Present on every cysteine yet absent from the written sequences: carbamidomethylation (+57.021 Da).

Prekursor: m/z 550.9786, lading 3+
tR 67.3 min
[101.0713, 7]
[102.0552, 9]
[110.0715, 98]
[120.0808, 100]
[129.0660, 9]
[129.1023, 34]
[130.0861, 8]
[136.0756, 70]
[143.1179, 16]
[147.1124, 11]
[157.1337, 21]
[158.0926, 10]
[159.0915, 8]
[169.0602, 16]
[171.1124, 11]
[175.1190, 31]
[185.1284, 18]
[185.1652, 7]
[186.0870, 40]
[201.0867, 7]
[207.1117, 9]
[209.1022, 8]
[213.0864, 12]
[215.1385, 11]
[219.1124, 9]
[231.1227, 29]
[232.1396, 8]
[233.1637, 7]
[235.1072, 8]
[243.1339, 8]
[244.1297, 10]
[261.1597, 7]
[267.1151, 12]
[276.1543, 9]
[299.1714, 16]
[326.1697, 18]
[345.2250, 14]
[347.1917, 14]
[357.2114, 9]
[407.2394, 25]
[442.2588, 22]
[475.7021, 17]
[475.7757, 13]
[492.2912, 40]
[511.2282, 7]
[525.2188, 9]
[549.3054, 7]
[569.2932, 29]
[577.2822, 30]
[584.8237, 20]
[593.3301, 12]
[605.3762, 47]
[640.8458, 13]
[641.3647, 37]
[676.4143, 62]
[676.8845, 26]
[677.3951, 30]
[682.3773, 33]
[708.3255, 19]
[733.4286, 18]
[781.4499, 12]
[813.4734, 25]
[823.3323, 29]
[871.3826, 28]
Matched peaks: b2 = 186.0870, y11^2+ = 641.3647, y1 = 175.1190, y12^2+ = 676.8845, y7^2+ = 442.2588, y10^2+ = 584.8237, y13^2+ = 733.4286, b2-NH3 = 169.0602, b3 = 299.1714, a2 = 158.0926, imm. E = 102.0552, y9^2+ = 549.3054, imm. Q = 101.0713
Candidate peptides:
1. GQLAIAVDNIVRPER - 99%
Formula: C71H123N23O22
Calculated monoisotopic mass: 1649.9213 Da
Intensity explained: 19%
Cleavages seen: 7 of 14
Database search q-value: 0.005

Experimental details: The protein sample was treated with trypsin for digestion. Mass spectrometer: Q Exactive HF. Fragmentation method: HCD.